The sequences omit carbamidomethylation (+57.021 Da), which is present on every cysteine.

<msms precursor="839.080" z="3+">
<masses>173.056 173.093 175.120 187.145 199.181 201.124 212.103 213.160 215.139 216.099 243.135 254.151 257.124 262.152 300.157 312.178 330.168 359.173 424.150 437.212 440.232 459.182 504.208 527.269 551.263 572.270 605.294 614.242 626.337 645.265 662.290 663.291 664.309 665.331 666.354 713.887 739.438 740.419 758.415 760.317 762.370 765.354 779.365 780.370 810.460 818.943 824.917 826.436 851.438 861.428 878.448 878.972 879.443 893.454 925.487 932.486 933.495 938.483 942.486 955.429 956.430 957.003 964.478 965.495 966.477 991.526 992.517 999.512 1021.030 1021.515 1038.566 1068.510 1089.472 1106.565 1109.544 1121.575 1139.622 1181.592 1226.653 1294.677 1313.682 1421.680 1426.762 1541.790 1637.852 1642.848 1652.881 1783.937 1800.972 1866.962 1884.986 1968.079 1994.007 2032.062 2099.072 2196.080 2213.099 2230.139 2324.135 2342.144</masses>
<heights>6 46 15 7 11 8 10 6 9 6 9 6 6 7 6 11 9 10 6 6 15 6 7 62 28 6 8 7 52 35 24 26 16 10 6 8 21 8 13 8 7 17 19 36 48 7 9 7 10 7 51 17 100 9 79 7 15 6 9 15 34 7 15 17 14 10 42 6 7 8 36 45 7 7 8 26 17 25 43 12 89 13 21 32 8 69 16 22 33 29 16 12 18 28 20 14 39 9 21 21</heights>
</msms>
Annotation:
y1: 175.120
y2: 312.178
y3: 440.232
y4: 527.269
y5: 626.337
y7: 810.460
y8: 925.487
y9: 1038.566
y10: 1139.622
y11: 1226.653
y12: 1313.682
y13: 1426.762
y13++: 713.887
y14: 1541.790
y15: 1642.848
y17++: 942.486
y19: 2099.072
b2: 173.093
b7: 760.317
b10: 1089.472
y17-NH3: 1866.962
y17-H2O++: 933.495
y20-H2O: 2196.080
b6-H2O: 614.242
b9-H2O: 956.430
LT-CO internal: 187.145
IS internal: 201.124
LV internal: 213.160
LT internal: 215.139
SQ internal: 216.099
QQ internal: 257.124
LDA internal: 300.157
LTD internal: 330.168
DSQQ internal: 459.182
Ranked matches:
1) TAEDSQQLTDISSTLDALVSQHR: high, 99%
Molecular formula: C103H171N31O42
Calculated mass: 2514.2198 Da
Explained intensity: 43%
Cleavages seen: 18 of 22
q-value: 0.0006
Protein match: Cytoskeleton-associated protein 4 (ckap4, Q6NW47)
Precursor neutral mass: 2514.218 Da

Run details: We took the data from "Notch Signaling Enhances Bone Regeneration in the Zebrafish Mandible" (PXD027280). The origin of the sample is Danio rerio. Digestion: trypsin. Run on Q Exactive HF. Charge deconvolution was applied to those fragments whose charge was readable.